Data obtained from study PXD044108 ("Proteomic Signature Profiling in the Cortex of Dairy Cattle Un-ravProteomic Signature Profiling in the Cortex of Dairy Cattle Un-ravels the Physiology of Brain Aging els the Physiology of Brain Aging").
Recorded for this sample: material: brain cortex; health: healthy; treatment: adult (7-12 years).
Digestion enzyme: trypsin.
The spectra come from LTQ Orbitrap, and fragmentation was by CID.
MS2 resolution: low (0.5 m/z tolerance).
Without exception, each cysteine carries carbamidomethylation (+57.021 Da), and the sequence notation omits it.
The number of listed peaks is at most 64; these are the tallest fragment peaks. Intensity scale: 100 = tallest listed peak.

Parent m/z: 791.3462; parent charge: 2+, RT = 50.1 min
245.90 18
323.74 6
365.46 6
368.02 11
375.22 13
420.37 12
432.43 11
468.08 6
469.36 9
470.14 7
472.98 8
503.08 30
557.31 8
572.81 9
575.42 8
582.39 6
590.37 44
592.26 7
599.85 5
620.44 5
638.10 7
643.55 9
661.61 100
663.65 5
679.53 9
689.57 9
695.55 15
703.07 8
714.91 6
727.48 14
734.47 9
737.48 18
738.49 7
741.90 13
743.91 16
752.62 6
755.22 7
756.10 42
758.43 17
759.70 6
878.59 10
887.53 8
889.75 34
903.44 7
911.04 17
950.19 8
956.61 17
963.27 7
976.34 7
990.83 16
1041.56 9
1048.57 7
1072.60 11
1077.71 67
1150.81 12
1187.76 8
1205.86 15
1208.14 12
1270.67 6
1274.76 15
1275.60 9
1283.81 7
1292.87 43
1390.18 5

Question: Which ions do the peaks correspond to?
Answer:
y3 +EAR: 375.22
y4 +G: 432.43
y6 +SA: 590.37
y7 +A: 661.61
y9 +LD: 889.75
y10 +T: 990.83
y11 +S: 1077.71
y12 +Q: 1205.86
y13 +S: 1292.87
b5: 592.26
b11: 1150.81
y7-H2O: 643.55
y8-NH3: 759.70
y12-H2O: 1187.76
y13-H2O: 1274.76
y13-H2O²⁺: 638.10
b5-NH3: 575.42
b8-H2O: 903.44
y13-H2O isotope: 1275.60

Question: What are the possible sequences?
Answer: CESQSTLDASAGEAR
Confidence: 0.99
Alternatives: none found